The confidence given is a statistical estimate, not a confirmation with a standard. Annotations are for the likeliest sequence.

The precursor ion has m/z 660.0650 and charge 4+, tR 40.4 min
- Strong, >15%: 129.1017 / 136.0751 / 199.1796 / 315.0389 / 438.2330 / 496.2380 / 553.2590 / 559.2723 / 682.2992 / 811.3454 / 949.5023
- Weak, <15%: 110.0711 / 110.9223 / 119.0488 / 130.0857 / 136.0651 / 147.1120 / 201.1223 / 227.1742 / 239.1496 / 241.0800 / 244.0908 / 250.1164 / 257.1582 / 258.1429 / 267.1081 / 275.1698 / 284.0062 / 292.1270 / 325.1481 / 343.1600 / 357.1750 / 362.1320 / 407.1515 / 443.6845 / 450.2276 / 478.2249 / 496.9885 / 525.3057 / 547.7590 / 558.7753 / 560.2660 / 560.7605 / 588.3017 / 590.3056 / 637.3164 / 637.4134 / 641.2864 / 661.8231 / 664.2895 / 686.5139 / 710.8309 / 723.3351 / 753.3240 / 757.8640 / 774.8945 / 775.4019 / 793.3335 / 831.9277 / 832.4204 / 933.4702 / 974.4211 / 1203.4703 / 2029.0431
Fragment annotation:
- 110.0711: imm(H)
- 129.1017: y1-18
- 130.0857: y1-17
- 136.0751: imm(Y)
- 147.1120: y1
- 199.1796: a2
- 227.1742: b2
- 244.0908: int. EN
- 257.1582: y2-18
- 258.1429: y2-17
- 267.1081: int. HE
- 275.1698: y2
- 292.1270: int. YQ
- 343.1600: int. IDN
- 357.1750: int. ENI
- 407.1515: int. NYE
- 438.2330: y3
- 553.2590: y4
- 664.2895: y5-18
- 682.2992: y5
- 774.8945: b13^2
- 775.4019: b13^2+i
- 793.3335: y6-18
- 811.3454: y6
- 831.9277: b14^2
- 949.5023: b8
- 1203.4703: y9
Rank 1: LLTQHENIKNEIDNYEEDYQK isolated at M+1
Conf.: probable
Elemental formula: C114H174N30O42
Theoretical neutral mass: 2635.2402 Da
Explained intensity: 64%
Bonds covered: 11 of 20
Protein: Spectrin beta chain, non-erythrocytic 1 (SPTBN1, Q01082)
Taxon: Homo sapiens

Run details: The biological source of the sample is Homo sapiens. Cleaved with trypsin. Acquired with HCD fragmentation.